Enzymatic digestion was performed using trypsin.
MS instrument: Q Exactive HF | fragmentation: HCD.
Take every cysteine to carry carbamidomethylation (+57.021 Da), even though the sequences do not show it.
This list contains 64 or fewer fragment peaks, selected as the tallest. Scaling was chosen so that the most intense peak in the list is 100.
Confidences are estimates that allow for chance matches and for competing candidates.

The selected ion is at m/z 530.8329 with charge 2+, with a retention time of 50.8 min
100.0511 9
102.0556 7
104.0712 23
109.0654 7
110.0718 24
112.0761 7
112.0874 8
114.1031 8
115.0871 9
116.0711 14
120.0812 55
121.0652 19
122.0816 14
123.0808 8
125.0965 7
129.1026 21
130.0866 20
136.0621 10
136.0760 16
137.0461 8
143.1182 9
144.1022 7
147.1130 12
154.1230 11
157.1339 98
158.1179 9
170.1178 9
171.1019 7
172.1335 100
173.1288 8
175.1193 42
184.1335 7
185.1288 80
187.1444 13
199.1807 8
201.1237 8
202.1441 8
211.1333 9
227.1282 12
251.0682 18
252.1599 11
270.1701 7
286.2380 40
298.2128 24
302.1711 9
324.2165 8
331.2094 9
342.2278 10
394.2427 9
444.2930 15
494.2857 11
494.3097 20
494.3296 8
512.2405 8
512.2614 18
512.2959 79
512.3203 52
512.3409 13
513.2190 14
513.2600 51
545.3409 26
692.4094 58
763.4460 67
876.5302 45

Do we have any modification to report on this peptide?
No, there is none to report.

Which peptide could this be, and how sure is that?
ALLAFTLGVR - 0.99

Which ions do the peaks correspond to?
157.13 a2; 185.13 b2; 763.45 y7; 692.41 y6; 120.08 immonium F; 876.53 y8; 175.12 y1; 545.34 y5; 298.21 b3; 444.29 y4; 331.21 y3; 112.09 immonium R-NH3

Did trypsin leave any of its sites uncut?
The peptide contains none.

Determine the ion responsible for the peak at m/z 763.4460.
m/z 763.4460 = y7; the last 7 residues (AFTLGVR), charge 1+.

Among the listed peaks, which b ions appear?
b2 and b3.

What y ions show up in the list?
y1, y3, y4, y5, y6, y7 and y8.